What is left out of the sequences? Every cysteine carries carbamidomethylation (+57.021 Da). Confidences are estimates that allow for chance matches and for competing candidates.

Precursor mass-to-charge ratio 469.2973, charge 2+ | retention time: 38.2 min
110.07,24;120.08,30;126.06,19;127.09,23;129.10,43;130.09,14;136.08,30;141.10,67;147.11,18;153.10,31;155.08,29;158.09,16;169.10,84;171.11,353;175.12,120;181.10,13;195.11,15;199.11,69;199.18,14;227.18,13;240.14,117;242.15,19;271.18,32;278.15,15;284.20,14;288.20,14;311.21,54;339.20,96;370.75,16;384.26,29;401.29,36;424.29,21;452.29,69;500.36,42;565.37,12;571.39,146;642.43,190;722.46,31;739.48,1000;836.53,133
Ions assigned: y1 +R = 175.12; y2 +I = 288.20; y3 +L = 401.29; y4 +V = 500.36; y5 +A = 571.39; y6 +A = 642.43; y7 +P = 739.48; y8 +P = 836.53; b2 +TP = 199.11; y1-NH3 = 158.09; y2-NH3 = 271.18; y3-NH3 = 384.26; y7-NH3 = 722.46; b2-H2O = 181.10; b3-H2O = 278.15; a2 = 171.11; internal PA-CO = 141.10; internal PA = 169.10; internal PP = 195.11; internal LI-CO = 199.18; internal LI = 227.18; internal PAA = 240.14; internal AAV = 242.15; internal AVL = 284.20; internal PAAV = 339.20; internal PAAVL = 452.29; internal PAAVLI = 565.37
Hits: {"TPPAAVLIR": 0.99}
Modified residues: none
Theoretical neutral mass: 936.5757 Da
Precursor mass error: +4.7 ppm
Intensity explained: 89%
Backbone bonds with an ion: 8 of 8
Protein match: Large ribosomal subunit protein uL11 (rplK, A0AA87NRU7)

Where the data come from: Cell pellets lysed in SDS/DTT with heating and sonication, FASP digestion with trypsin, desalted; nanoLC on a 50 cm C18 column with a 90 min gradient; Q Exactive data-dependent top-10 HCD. Sample details: material: cell pellet. The proteins underwent trypsin digestion. Note that the instrument was Q Exactive.